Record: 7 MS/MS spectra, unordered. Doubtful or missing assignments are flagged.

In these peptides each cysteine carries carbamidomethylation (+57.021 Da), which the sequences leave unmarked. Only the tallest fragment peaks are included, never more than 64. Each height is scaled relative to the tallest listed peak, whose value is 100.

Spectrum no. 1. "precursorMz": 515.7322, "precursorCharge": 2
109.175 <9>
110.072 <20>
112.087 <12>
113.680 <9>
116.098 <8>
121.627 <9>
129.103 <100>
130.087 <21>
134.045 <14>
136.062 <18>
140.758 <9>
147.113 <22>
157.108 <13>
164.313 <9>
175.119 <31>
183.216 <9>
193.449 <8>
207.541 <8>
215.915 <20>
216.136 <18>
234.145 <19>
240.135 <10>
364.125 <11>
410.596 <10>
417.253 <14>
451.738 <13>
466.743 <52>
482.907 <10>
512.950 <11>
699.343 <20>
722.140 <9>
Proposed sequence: unidentified

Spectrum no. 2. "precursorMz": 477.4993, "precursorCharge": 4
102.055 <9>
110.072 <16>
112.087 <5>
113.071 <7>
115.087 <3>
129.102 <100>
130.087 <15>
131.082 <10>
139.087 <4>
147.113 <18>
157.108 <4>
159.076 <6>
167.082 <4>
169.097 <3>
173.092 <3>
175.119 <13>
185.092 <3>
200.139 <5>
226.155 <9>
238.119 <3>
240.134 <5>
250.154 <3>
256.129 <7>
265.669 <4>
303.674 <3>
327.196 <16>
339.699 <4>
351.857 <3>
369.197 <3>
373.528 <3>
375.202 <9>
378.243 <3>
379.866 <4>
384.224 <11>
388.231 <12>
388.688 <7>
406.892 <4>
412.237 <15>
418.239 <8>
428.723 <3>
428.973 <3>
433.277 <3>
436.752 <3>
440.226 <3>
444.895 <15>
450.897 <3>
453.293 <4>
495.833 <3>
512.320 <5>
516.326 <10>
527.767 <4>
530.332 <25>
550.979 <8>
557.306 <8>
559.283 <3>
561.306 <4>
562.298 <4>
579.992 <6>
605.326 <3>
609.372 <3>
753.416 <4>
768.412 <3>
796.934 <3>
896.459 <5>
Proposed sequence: no confident match

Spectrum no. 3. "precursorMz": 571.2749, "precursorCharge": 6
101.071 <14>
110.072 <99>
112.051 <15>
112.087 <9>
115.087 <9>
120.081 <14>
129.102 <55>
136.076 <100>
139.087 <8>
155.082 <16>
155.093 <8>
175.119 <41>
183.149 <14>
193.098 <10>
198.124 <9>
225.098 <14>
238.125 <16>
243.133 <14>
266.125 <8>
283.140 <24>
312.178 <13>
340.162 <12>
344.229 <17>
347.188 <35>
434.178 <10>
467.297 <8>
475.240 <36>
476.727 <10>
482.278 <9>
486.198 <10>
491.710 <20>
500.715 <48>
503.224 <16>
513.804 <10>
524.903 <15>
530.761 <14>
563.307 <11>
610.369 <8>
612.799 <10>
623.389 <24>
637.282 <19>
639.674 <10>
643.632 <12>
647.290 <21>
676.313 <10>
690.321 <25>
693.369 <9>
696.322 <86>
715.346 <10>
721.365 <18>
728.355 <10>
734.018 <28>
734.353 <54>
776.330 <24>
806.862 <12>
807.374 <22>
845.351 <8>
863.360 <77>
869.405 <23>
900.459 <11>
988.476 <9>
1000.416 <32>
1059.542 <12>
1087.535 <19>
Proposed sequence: KSKS[Phospho]PIPGQGYLGTERPSSVSSVHSEGDYHR
Confidence in the match: 90%
Also possible: KS[Phospho]KSPIPGQGYLGTERPSSVSSVHSEGDYHR (10%)
The fragments leave the site open.
Explained peaks, taking the likeliest candidate:
y1: 175.119
y2: 312.178
y3: 475.240
y3++: 238.125
y5: 647.290
y6: 776.330
y7: 863.360
y8: 1000.416
y8++: 500.715
y11++: 637.282
y17+++: 643.632
y19+++: 696.322
y20+++: 734.018
y22+++: 807.374
b3: 344.229
b6: 721.365
b10++: 530.761
y7-H2O: 845.351
y8-H2O++: 491.710
b2-H2O: 198.124
b6-H3PO4: 623.389
b11-H3PO4++: 563.307
a6: 693.369
internal-PG: 155.082
internal-HS: 225.098
internal-PGQ: 283.140
internal-PGQG: 340.162
internal-PGQGY: 503.224
Q immonium: 101.071
H immonium: 110.072
R-NH3 immonium: 112.087
Y immonium: 136.076
y20+++ iso1: 734.353

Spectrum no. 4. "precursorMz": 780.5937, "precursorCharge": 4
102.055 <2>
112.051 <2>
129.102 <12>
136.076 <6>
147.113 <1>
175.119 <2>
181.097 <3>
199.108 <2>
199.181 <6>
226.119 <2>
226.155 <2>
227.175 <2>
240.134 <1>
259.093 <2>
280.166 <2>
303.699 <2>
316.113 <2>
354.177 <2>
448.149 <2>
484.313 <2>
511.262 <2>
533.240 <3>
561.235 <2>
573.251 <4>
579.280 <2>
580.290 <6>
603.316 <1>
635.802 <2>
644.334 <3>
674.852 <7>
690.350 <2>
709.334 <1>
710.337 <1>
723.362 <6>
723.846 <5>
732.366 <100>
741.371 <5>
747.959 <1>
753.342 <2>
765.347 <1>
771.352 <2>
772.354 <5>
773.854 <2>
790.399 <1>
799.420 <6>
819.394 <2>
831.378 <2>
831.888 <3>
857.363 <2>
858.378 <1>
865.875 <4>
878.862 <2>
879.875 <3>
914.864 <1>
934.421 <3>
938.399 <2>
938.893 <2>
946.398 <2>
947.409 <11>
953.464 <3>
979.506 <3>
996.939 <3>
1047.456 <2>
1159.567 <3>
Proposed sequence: no confident match

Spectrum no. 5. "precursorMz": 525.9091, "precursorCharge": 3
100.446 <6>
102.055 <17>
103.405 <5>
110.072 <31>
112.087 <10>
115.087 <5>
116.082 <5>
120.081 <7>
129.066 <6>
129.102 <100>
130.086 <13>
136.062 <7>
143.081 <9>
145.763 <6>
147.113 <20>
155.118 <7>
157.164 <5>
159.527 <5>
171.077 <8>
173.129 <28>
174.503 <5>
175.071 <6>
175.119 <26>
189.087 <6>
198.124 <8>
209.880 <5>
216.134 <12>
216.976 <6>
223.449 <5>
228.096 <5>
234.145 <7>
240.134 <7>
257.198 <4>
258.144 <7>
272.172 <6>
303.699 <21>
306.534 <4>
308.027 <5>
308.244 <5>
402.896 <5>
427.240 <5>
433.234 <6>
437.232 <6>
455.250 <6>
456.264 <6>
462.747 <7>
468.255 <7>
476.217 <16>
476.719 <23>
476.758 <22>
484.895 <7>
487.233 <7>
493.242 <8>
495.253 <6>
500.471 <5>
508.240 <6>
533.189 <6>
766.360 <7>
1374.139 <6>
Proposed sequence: no confident match

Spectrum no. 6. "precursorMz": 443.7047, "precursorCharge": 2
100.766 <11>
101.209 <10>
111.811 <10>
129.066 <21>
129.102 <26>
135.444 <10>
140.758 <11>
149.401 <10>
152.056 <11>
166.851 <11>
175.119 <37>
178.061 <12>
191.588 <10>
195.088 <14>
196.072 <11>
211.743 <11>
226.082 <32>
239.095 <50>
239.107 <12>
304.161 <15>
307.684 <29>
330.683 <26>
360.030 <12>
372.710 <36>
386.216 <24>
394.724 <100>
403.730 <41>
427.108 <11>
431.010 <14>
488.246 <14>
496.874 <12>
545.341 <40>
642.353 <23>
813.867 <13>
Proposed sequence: SSS[Phospho]LKER
Confidence in the match: 70%
Also possible: S[Phospho]SSLKER (25%); SS[Phospho]SLKER (5%)
The fragments leave the site open.
Explained peaks, taking the likeliest candidate:
y1: 175.119
y2: 304.161
y4: 545.341
y5-H3PO4++: 307.684
parent-H3PO4++: 394.724

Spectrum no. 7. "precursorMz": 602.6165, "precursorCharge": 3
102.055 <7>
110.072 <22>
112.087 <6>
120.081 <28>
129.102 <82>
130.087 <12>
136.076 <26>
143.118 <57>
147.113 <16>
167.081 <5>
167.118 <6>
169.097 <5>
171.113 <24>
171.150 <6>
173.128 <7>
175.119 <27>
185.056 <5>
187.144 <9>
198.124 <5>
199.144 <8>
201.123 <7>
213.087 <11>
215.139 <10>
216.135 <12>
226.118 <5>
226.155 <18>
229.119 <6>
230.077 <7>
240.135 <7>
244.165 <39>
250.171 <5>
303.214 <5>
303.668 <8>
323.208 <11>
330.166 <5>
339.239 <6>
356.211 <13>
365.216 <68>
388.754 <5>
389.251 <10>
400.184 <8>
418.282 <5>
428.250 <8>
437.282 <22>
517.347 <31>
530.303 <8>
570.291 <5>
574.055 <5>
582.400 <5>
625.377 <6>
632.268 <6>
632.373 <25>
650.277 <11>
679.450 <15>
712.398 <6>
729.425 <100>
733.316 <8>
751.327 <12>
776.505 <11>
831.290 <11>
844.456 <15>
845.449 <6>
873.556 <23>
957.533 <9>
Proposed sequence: SKS[Phospho]DSYTLDPDTLRK
Confidence in the match: 50%
Also possible: SKSDS[Phospho]YTLDPDTLRK (20%); S[Phospho]KSDSYTLDPDTLRK (20%); SKSDSYT[Phospho]LDPDTLRK (5%)
The fragments leave the site open.
Explained peaks, taking the likeliest candidate:
y1: 147.113
y2: 303.214
y4: 517.347
y5: 632.373
y6: 729.425
y6++: 365.216
y7: 844.456
y8: 957.533
b2: 216.135
y1-H2O: 129.102
y1-NH3: 130.087
y4-H2O++: 250.171
y6-NH3: 712.398
y6-H2O++: 356.211
b2-H2O: 198.124
b4-H3PO4: 400.184
b6-H3PO4: 650.277
b7-H3PO4: 751.327
b7-H2O: 831.290
internal-TLD: 330.166
R-NH3 immonium: 112.087
Y immonium: 136.076
y7 iso1: 845.449

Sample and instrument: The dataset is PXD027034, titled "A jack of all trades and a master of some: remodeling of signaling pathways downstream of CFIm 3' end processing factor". In terms of species, the sample is from Homo sapiens. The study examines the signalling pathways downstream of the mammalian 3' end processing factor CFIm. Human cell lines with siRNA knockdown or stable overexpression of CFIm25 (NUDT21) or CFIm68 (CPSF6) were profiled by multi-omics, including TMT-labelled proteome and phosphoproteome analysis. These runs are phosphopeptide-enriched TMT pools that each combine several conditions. The instrument used was Q Exactive HF.